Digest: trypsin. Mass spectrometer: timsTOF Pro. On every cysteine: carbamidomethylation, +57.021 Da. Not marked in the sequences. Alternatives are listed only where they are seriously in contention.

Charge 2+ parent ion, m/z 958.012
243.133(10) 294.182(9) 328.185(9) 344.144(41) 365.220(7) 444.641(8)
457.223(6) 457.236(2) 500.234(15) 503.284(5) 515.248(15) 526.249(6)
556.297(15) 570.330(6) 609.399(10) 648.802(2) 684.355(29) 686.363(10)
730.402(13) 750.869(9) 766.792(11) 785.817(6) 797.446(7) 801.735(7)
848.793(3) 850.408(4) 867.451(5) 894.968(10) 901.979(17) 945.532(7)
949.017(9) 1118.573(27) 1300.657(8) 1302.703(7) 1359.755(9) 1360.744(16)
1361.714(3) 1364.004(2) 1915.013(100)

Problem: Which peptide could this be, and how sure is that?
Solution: IDDLVGALSSLSELHAFK (0.99)

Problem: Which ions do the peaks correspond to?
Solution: 294.182 (y(2)); 328.185 (DLV internal); 344.144 (b(3)); 365.220 (y(3)); 457.223 (b(4)); 556.297 (b(5)); 684.355 (b(7)); 797.446 (b(8)); 949.017 (precursor-18^2); 1118.573 (y(10)); 1300.657 (b(13)); 1302.703 (y(12)); 1915.013 (precursor)

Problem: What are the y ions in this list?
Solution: y2, y3, y10 and y12.

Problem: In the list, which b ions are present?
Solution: b3, b4, b5, b7, b8 and b13.

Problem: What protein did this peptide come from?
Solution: Hemoglobin subunit alpha (hba, B0BL34, Carassius auratus), residues 75 to 92.

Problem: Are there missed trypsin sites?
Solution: None present.